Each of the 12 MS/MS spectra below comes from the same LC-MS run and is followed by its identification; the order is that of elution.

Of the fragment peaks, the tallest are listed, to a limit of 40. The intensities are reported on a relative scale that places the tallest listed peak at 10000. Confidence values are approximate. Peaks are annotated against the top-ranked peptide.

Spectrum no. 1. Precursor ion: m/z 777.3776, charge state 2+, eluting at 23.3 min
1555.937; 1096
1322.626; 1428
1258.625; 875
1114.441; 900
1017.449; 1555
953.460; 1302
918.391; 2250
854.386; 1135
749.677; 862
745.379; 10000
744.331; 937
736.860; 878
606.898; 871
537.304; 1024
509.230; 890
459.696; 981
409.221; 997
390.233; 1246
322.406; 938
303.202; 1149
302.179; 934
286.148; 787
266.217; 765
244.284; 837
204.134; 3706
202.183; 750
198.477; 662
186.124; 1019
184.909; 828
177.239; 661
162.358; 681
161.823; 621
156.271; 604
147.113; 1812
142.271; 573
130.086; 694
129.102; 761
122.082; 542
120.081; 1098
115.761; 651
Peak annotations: 147.113: y1+ +K, 204.134: y2+ +G, 303.202: y3+ +V, 390.233: y4+ +S, 537.304: y5+ +F, 918.391: b11+, 459.696: b11++, 1017.449: b12+ +V, 509.230: b12++, 129.102: y1-H2O+, 130.086: y1-NH3+, 186.124: y2-H2O+, 854.386: b11-CH4SO+, 953.460: b12-CH4SO+, 745.379: precursor-CH4SO++, 120.081: imm F
Best match: RM[Oxidation]NGGAGSGGGVFSVGK, probability 90%
Formula: C63H104N22O22S
Monoisotopic mass: 1552.7416 Da
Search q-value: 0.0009

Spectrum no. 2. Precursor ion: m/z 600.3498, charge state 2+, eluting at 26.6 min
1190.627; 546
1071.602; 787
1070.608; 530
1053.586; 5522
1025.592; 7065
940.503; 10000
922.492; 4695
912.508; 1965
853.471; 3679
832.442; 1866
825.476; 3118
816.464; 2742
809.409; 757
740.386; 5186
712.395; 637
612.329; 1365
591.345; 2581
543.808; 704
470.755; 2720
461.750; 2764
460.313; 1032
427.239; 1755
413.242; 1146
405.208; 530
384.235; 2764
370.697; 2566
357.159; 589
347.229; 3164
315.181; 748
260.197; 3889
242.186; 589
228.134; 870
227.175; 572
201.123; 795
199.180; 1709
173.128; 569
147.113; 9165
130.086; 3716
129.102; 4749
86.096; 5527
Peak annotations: 147.113: y1+ +K, 260.197: y2+ +I, 347.229: y3+ +S, 460.313: y4+ +L, 816.464: y7+ +PMQ, 543.808: y9++ +NR, 228.134: b2+ +LN, 384.235: b3+ +R, 612.329: b5+ +PM, 740.386: b6+ +Q, 370.697: b6++, 853.471: b7+ +L, 427.239: b7++, 940.503: b8+ +S, 470.755: b8++, 1053.586: b9+ +I, 129.102: y1-H2O+, 130.086: y1-NH3+, 242.186: y2-H2O+, 922.492: b8-H2O+, 461.750: b8-H2O++, 712.395: a6+, 825.476: a7+, 912.508: a8+, 1025.592: a9+, 591.345: precursor-H2O++, 173.128: int. LS-CO, 201.123: int. LS, 357.159: int. PMQ, 86.096: imm L/I
Best match: LNRPMQLSIK, probability 99%
Formula: C52H94N16O14S
Monoisotopic mass: 1198.6856 Da
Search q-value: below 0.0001

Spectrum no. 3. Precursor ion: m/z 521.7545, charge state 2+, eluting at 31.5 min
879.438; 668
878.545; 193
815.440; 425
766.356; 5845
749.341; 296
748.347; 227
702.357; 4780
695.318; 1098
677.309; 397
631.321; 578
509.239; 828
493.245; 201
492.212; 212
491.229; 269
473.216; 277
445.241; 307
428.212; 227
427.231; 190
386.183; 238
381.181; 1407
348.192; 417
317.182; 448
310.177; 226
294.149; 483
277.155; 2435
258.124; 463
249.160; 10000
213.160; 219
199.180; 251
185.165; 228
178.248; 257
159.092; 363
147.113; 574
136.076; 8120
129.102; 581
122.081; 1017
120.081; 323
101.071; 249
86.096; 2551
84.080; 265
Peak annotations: 147.113: y1+ +K, 294.149: y2+ +M[Oxidation], 381.181: y3+ +S, 509.239: y4+ +Q, 695.318: y5+ +W, 766.356: y6+ +A, 879.438: y7+ +I, 277.155: b2+ +YI, 348.192: b3+ +A, 129.102: y1-H2O+, 317.182: y3-CH4SO+, 445.241: y4-CH4SO+, 491.229: y4-H2O+, 492.212: y4-NH3+, 631.321: y5-CH4SO+, 677.309: y5-H2O+, 702.357: y6-CH4SO+, 748.347: y6-H2O+, 815.440: y7-CH4SO+, 249.160: a2+, 258.124: int. AW, 386.183: int. AWQ, 473.216: int. AWQS, 84.080: imm K-NH3, 86.096: imm L/I, 101.071: imm Q, 136.076: imm Y, 159.092: imm W
Best match: YIAWQSM[Oxidation]K, probability 99%
Formula: C48H71N11O13S
Monoisotopic mass: 1041.4954 Da
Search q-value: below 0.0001

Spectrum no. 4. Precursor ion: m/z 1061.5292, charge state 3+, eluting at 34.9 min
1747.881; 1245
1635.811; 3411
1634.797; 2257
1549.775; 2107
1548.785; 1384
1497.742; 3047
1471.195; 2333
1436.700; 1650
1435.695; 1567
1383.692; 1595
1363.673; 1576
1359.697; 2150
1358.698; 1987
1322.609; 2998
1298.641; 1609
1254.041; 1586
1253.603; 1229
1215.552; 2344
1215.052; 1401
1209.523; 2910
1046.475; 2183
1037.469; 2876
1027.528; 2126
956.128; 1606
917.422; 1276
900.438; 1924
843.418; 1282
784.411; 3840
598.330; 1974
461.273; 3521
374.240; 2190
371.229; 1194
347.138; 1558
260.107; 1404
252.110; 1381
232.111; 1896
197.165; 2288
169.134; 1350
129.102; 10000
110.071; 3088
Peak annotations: 374.240: y4+, 461.273: y5+ +S, 598.330: y6+ +H, 784.411: y7+ +W, 1027.528: y9+ +KD, 1383.692: y12+ +IQD, 1497.742: y13+ +N, 1634.797: y14+ +H, 1747.881: y15+ +L, 1298.641: y22++, 1471.195: y25++ +ESE, 371.229: b3+ +KIE, 917.422: b8+, 1046.475: b9+ +E, 1209.523: b10+ +Y, 1322.609: b11+ +I, 1435.695: b12+ +I, 1548.785: b13+ +L, 843.418: b14++ +H, 900.438: b15++ +N, 129.102: y1-H2O+, 1253.603: y11-NH3+, 252.110: int. HN, 110.071: imm H, 1436.700: b12+ isotope, 1549.775: b13+ isotope, 1635.811: y14+ isotope
Best match: KIESENTDEYIILHNIQDKDWHSGVAK, probability 99%
Formula: C140H216N38O47
Monoisotopic mass: 3181.5680 Da
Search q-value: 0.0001

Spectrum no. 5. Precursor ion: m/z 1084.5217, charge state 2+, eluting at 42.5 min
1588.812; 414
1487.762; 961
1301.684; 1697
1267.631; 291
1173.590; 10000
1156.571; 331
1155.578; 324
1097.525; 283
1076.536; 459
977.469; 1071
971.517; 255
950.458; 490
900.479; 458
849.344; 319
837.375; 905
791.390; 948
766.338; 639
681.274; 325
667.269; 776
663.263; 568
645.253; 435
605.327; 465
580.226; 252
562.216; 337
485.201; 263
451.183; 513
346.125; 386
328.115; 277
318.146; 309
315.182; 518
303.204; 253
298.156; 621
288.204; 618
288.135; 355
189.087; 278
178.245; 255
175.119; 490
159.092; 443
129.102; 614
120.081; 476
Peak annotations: 175.119: y1+ +R, 288.204: y2+ +I, 605.327: y5+ +TSE, 791.390: y7+ +GE, 977.469: y8+ +W, 1076.536: y9+ +V, 1173.590: y10+ +P, 1301.684: y11+ +K, 1487.762: y12+ +W, 1588.812: y13+ +T, 189.087: b2+ +TS, 451.183: b4+ +FD, 580.226: b5+ +E, 681.274: b6+ +T, 1155.578: y10-H2O+, 1156.571: y10-NH3+, 318.146: b3-H2O+, 562.216: b5-H2O+, 663.263: b6-H2O+, 849.344: b7-H2O+, 288.135: int. TW, 315.182: int. WK, 328.115: int. DET-H2O, 346.125: int. DET, 120.081: imm F, 159.092: imm W
Best match: TSFDETWKPVWGETSEIR, probability 99%
Formula: C98H142N24O32
Monoisotopic mass: 2167.0222 Da
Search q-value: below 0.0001

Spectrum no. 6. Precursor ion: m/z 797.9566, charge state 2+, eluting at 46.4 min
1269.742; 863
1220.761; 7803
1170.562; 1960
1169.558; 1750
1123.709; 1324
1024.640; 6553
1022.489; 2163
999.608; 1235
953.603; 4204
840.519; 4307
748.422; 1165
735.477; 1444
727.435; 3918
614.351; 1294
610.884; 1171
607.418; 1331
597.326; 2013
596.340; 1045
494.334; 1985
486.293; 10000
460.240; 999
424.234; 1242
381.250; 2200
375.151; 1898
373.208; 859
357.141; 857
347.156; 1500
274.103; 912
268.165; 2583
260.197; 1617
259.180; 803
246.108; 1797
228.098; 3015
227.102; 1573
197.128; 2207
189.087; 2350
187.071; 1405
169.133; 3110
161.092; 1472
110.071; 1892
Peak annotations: 373.208: y3+ +PEK, 460.240: y4+ +S, 999.608: y9+, 1269.742: y12+ +NGV, 748.422: y14++ +PE, 197.128: b2+ +VP, 169.133: a2+
Best match: VPENGVLTVLISPEK, probability 90%
Formula: C72H123N17O23
Monoisotopic mass: 1593.8978 Da
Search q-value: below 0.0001

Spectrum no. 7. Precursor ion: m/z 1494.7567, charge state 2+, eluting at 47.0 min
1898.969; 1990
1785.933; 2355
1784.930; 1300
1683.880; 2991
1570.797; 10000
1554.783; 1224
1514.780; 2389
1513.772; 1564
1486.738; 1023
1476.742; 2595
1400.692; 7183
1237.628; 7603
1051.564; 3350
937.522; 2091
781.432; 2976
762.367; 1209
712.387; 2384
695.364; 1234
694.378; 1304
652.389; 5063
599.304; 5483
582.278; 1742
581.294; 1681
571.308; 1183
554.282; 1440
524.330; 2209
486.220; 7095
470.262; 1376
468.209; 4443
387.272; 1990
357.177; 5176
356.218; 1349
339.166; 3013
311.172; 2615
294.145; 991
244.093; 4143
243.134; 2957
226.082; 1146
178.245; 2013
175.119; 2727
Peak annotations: 175.119: y1+ +R, 387.272: y3+ +LV, 524.330: y4+ +H, 652.389: y6+ +GA, 781.432: y7+ +E, 937.522: y9+ +GV, 1051.564: y10+ +N, 1237.628: y12+ +GE, 1400.692: y13+ +Y, 1513.772: y14+ +L, 1570.797: y15+ +G, 1683.880: y16+ +L, 1784.930: y17+ +T, 1898.969: y18+ +N, 244.093: b2+ +EN, 357.177: b3+ +I, 486.220: b4+ +E, 599.304: b5+ +I, 712.387: b6+ +L, 226.082: b2-H2O+, 339.166: b3-H2O+, 468.209: b4-H2O+, 581.294: b5-H2O+, 582.278: b5-NH3+, 694.378: b6-H2O+, 695.364: b6-NH3+, 571.308: a5+, 243.134: int. IE, 356.218: int. IEI, 470.262: int. NIEI, 1514.780: y14+ isotope, 1785.933: y17+ isotope
Best match: ENIEILYNTNTLGLYGENGVEGAHLVR, probability 99%
Formula: C131H206N36O44
Monoisotopic mass: 2987.4989 Da
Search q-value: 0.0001

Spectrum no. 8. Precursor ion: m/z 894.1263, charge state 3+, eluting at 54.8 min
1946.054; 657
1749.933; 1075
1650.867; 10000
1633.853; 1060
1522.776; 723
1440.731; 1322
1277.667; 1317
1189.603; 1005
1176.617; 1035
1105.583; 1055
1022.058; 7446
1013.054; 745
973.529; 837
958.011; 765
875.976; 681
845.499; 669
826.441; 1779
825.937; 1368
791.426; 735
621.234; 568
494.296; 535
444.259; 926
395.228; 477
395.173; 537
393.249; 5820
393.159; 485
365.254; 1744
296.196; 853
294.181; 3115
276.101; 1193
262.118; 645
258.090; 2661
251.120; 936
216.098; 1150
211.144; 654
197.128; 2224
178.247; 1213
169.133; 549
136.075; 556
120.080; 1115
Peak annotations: 1105.583: y8+, 1176.617: y9+ +A, 1277.667: y10+ +T, 1440.731: y11+ +Y, 1650.867: y13+ +PI, 825.937: y13++, 1749.933: y14+ +V, 1946.054: y16+ +PV, 973.529: y16++, 1022.058: y17++ +P, 276.101: b3+ +GSM, 1633.853: y13-NH3+, 1013.054: y17-H2O++, 258.090: b3-H2O+, 621.234: b6-NH3+, 169.133: int. PV-CO, 197.128: int. PV, 211.144: int. PI, 216.098: int. NT, 262.118: int. FN, 294.181: int. PPV, 296.196: int. PVV, 393.159: int. MFN, 393.249: int. PPVV, 395.228: int. TPPV, 120.080: imm F, 136.075: imm Y, 826.441: y13++ isotope
Best match: GSMFNTPPVVPIYTAM[Oxidation]ENLRWIK, probability 90%
Formula: C123H190N30O33S2
Monoisotopic mass: 2679.3553 Da
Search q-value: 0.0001

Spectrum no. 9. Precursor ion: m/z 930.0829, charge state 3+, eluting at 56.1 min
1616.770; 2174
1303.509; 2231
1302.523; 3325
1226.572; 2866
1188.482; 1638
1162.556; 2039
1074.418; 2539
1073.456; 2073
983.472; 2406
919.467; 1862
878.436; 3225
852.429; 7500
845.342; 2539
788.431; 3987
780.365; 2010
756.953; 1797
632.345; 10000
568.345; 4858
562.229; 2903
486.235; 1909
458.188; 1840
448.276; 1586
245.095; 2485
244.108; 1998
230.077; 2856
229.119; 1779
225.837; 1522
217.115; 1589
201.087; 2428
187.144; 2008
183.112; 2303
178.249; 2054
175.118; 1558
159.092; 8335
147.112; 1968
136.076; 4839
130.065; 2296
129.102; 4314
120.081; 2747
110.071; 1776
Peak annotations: 147.112: y1+ +K, 632.345: y5+, 852.429: y7+ +GY, 983.472: y8+ +M, 1226.572: y10+ +GW, 230.077: b2+ +ND, 845.342: b7+, 1074.418: b9+ +DN, 1302.523: b11+ +ID, 129.102: y1-H2O+, 568.345: y5-CH4SO+, 788.431: y7-CH4SO+, 919.467: y8-CH4SO+, 229.119: int. ID, 244.108: int. GW, 245.095: int. PM[Oxidation], 458.188: int. DNID, 486.235: int. PM[Oxidation]QI, 120.081: imm F, 136.076: imm Y, 159.092: imm W
Best match: NDDKEGWDNIDIFGWMGYPM[Oxidation]QIK, probability 90%
Formula: C125H178N30O39S2
Monoisotopic mass: 2787.2309 Da
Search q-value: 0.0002

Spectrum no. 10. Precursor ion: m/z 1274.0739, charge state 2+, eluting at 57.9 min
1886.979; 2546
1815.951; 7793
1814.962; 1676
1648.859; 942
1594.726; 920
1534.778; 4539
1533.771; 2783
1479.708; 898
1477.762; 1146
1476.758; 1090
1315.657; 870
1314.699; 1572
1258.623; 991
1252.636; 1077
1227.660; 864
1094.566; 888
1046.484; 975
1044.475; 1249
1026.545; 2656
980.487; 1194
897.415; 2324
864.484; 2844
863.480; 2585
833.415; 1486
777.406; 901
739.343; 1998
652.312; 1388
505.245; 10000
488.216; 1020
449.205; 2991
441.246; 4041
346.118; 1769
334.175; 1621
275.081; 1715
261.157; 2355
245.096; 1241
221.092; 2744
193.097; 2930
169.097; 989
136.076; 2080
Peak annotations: 261.157: y2+ +NK, 505.245: y4+ +PM[Oxidation], 652.312: y5+ +F, 739.343: y6+ +S, 897.415: y8+ +GT, 1044.475: y9+ +F, 1258.623: y11+ +TL, 1315.657: y12+ +G, 221.092: b2+ +GY, 334.175: b3+ +L, 449.205: b4+ +D, 441.246: y4-CH4SO+, 488.216: y4-NH3+, 833.415: y8-CH4SO+, 980.487: y9-CH4SO+, 193.097: a2+, 245.096: int. PM[Oxidation], 136.076: imm Y
Best match: GYLDLDNYDYGTLFGTSFPM[Oxidation]NK, probability 99%
Formula: C116H163N25O38S
Monoisotopic mass: 2546.1312 Da
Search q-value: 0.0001

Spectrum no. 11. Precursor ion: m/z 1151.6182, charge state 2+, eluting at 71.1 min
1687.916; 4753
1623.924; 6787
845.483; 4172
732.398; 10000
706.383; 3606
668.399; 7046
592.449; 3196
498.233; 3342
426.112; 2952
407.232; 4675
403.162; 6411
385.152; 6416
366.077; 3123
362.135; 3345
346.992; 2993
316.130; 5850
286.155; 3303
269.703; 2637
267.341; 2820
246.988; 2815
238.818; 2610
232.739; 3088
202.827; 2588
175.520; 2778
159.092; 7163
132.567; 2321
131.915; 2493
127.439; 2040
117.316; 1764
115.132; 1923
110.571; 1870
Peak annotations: 407.232: y3+ +IM[Oxidation]K, 732.398: y6+ +PDI, 845.483: y7+ +L, 1687.916: y15+, 316.130: b2+ +WE, 403.162: b3+ +S, 668.399: y6-CH4SO+, 1623.924: y15-CH4SO+, 385.152: b3-H2O+, 498.233: b4-H2O+, 159.092: imm W
Best match: WESIVPVIASMMLLPDIIM[Oxidation]K, probability 90%
Formula: C106H176N22O28S3
Monoisotopic mass: 2301.2187 Da
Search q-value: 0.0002

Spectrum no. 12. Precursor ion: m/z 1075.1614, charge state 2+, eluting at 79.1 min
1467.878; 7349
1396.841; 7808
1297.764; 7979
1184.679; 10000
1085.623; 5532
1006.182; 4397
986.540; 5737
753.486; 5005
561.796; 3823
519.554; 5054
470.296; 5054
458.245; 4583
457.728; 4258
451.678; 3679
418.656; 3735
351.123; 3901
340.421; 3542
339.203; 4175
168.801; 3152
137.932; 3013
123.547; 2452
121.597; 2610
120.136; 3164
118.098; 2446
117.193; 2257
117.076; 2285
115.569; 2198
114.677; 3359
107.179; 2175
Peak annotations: 986.540: y8+, 1085.623: y9+ +V, 1184.679: y10+ +V, 1297.764: y11+ +L, 1396.841: y12+ +V, 1467.878: y13+ +A, 470.296: b5+, 753.486: b8+ +IVA
Best match: TAIIAIVAVLVVVAAFFLYR, probability 90%
Formula: C107H173N23O23
Monoisotopic mass: 2148.3075 Da
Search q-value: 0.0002

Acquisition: The sample originates from Prevotella intermedia ATCC 25611 = DSM 20706. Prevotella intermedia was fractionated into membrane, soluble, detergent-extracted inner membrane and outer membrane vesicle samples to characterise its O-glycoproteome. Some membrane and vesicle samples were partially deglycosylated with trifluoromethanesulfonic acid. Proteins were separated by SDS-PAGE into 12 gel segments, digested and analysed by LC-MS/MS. Experimental condition: strain: ATCC 25611. Protease: trypsin. Instrument | Orbitrap Fusion Lumos.